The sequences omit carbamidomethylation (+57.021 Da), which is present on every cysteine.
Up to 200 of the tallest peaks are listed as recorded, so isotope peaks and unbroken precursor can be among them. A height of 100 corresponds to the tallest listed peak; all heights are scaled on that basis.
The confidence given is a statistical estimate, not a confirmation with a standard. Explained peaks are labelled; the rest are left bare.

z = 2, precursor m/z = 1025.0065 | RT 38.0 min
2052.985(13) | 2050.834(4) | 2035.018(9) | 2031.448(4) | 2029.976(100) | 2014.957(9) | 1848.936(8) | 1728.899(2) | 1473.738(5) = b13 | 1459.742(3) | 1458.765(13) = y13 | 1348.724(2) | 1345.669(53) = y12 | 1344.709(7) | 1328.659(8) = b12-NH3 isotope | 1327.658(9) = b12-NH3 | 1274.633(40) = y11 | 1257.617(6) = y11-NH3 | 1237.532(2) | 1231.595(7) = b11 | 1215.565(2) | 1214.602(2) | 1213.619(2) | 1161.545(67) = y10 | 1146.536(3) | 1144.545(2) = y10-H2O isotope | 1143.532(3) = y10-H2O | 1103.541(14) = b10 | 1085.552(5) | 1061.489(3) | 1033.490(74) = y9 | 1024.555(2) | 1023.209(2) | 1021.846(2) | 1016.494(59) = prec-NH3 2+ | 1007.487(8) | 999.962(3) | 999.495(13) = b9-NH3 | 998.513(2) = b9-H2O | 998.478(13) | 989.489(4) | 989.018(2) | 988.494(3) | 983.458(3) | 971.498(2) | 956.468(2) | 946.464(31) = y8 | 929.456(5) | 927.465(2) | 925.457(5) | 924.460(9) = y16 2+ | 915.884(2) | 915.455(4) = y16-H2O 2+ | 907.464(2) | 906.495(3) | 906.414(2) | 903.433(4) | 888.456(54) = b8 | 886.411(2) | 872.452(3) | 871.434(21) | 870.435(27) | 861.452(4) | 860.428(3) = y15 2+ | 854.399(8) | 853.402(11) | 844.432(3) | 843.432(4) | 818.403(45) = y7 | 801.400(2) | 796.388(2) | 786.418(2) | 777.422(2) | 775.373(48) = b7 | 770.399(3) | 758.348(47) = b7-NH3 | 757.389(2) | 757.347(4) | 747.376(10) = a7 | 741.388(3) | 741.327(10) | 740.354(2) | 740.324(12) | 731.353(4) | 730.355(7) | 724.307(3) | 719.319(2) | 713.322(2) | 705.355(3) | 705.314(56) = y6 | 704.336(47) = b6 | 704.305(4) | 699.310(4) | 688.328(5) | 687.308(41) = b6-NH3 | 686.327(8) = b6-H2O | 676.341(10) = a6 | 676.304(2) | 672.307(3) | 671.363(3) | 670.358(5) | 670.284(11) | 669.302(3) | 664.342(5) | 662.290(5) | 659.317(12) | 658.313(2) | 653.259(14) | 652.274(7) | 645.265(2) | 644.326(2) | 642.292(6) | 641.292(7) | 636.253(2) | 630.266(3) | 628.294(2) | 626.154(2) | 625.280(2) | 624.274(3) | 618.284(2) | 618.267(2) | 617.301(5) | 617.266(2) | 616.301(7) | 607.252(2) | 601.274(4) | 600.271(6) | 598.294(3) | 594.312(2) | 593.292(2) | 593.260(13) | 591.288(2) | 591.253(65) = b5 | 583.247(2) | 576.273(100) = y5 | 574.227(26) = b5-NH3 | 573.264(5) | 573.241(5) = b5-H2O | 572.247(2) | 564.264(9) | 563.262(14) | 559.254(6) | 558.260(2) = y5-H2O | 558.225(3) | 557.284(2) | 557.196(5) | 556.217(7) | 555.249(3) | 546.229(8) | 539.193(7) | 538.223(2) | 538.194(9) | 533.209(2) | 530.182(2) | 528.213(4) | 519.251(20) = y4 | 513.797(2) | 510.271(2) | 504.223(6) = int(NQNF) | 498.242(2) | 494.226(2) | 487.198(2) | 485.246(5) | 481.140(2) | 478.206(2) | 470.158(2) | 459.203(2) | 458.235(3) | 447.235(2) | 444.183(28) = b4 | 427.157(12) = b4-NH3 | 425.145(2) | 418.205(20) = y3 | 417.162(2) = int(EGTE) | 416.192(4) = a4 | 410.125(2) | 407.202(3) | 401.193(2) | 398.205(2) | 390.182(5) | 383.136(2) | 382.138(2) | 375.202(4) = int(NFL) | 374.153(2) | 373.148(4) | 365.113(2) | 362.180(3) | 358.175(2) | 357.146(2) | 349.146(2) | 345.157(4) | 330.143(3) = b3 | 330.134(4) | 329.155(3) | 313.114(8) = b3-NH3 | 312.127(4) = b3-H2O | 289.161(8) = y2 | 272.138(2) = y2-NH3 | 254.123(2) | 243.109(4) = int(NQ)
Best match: SNQNFLALQSQLEGTENR
Certainty: 99%
Mods: none
Elemental formula: C85H137N27O32
Intensity explained: 60%
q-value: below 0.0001
Residues the ladder does not order: S1-N2, N17-R18

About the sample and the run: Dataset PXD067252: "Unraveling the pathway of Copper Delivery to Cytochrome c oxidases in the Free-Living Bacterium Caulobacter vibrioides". In terms of species, the sample is from Caulobacter vibrioides NA1000. Sample details: strain: NA1000; material: whole cells. Proteolysis: trypsin. The data come from timsTOF Pro.